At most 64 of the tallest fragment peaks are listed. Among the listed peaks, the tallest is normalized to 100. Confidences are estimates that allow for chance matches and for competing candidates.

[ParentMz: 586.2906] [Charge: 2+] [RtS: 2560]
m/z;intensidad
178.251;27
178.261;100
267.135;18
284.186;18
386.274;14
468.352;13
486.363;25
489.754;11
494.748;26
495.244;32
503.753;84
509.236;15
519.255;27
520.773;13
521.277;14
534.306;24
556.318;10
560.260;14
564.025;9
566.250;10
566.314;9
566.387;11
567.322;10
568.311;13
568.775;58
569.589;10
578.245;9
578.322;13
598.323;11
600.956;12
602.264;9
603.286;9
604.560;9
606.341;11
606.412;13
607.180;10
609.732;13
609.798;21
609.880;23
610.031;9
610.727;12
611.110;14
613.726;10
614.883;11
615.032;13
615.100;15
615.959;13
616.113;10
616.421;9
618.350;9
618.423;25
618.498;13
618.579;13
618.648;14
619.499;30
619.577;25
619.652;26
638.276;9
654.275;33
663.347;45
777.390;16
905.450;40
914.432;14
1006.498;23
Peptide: TRYLENQTF - 99%
Formula: C52H78N14O17
Precursor error: -0.2 ppm
Intensity explained: 28%
Protein: Kinesin-like protein KIF2A (KIF2A, O00139)
Taxon: Homo sapiens
Measured neutral mass: 1170.567 Da
Order not fixed by the main ion series: T1-R2, Y3-L4
Assigned peaks: 267.135 -> y2 | 494.748 -> b8-H2O^2 | 495.244 -> b8-NH3^2 | 503.753 -> b8^2 | 509.236 -> y4 | 534.306 -> b4 | 638.276 -> y5 | 663.347 -> b5 | 777.390 -> b6 | 905.450 -> b7 | 914.432 -> y7 | 1006.498 -> b8

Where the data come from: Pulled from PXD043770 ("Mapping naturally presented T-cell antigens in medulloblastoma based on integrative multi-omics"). Sampled organism(s): Homo sapiens. The peptides went into the measurement without being digested by a protease. Setup: Orbitrap Fusion Lumos, CID.